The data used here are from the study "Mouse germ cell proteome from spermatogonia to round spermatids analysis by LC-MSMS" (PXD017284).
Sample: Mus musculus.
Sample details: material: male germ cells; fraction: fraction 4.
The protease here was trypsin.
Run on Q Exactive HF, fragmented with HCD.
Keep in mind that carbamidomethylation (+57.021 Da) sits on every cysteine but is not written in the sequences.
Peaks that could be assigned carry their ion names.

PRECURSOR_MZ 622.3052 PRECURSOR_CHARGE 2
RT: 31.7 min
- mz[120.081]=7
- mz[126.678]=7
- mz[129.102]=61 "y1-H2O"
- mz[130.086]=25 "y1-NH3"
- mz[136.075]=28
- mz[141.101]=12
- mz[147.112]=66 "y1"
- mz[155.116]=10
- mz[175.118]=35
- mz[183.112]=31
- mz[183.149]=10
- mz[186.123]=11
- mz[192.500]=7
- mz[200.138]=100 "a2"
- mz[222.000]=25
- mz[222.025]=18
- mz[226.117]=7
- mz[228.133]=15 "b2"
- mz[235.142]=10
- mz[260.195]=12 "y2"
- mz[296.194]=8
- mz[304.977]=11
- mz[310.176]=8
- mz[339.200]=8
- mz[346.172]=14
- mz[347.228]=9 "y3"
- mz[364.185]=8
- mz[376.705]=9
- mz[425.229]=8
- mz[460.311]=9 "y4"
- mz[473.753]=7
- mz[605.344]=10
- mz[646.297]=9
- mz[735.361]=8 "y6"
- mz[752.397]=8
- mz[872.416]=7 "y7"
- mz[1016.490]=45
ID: NIGSHCDLSLK (99%)
Formula: C51H86N16O18S | Calculated monoisotopic mass: 1242.6027 Da | Backbone bonds with an ion: 7 of 10 | From protein: Filamin-A (Flna, Q8BTM8) | Observed mass: 1242.596 Da | Cleavage: one end was not made by the enzyme | Order not fixed by the main ion series: N1-I2, G3-S4, C6-D7